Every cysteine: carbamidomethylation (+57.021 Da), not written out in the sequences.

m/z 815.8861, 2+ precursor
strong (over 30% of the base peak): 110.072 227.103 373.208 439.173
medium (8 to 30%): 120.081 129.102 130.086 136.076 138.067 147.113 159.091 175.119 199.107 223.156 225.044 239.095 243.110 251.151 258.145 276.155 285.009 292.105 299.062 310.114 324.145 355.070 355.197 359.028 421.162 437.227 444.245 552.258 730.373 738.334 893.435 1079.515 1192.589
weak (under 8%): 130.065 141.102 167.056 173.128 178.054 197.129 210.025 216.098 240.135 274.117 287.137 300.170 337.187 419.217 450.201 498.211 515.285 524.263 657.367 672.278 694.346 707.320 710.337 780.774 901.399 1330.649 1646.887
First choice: DWHLWYTNAAPEK (0.99)
Formula: C77H103N19O21; Calculated monoisotopic mass: 1629.7576 Da; Precursor mass error: +0.0 ppm; Intensity explained: 73%; Bond coverage: 9 of 12; Protein match: Dynein axonemal heavy chain 2 (DNAH2, Q9P225); Position in protein: 3760-3772; Measured neutral mass: 1629.758 Da
Matched peaks:
439.17	b3
373.21	y3
110.07	H immonium
227.10	int. PE
147.11	y1
552.26	b4
1079.52	y9
129.10	y1-H2O
199.11	int. PE-CO
251.15	int. HL
444.25	y4
130.09	y1-NH3
223.16	int. HL-CO
421.16	b3-H2O
893.44	y8
730.37	y7
136.08	Y immonium
258.15	y2-H2O
1192.59	y10
437.23	int. WHL
276.16	y2
159.09	W immonium
738.33	b5
324.15	int. WH
355.20	y3-H2O
515.29	y5
274.12	a2
240.14	int. AAP
300.17	int. LW
287.14	int. TNA
216.10	int. TN
450.20	int. YTNA
524.26	a4
901.40	b6
710.34	a5

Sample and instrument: Taxon: Homo sapiens. The sample: material: ejaculated spermatozoa. Proteins were cut into peptides with trypsin. MS2 fragmentation method: HCD.